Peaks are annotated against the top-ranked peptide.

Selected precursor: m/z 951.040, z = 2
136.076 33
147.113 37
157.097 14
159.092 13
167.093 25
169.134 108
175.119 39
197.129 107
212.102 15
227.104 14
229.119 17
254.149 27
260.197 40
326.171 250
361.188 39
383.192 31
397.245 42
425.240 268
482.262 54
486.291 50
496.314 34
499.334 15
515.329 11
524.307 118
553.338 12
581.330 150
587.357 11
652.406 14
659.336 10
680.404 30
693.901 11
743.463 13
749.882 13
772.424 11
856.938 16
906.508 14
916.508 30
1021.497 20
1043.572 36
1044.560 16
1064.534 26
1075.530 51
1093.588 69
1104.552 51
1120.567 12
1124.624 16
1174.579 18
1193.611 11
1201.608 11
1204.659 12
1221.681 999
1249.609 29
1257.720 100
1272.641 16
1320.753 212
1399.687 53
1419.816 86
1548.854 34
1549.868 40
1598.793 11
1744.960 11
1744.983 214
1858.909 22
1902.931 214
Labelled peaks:
ion	m/z
y1 +K	147.113
y2 +L	260.197
y5 +PVM	587.357
y6 +R	743.463
y9 +FAY	1124.624
y10 +P	1221.681
y11 +V	1320.753
y12 +V	1419.816
y13 +E	1548.854
y15 +PV	1744.983
b2 +GV	157.097
b3 +P	254.149
b5 +VE	482.262
b6 +V	581.330
b7 +V	680.404
y10-NH3	1204.659
a6	553.338
a7	652.406
int(VP-CO)	169.134
int(VP)	197.129
int(VE)	229.119
int(PVE)	326.171
int(VPVE)	425.240
int(PVEVV)	524.307
imm Y	136.076
y13 isotope	1549.868
Top candidate: GVPVEVVPFAYRPVMLK
Estimated probability: 0.99
Matched intensity: 71%
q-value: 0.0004
From protein: Ribose-5-phosphate isomerase (NEMVEDRAFT_v1g247895, A7SX61)
Location: 135-151
Species: Nematostella vectensis

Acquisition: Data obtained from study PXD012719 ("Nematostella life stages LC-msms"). Sample source (organism): Nematostella vectensis. Digested with trypsin. The peptides were measured on Q Exactive. Fragment m/z values are singly charged equivalents where a charge could be assigned, and as recorded otherwise.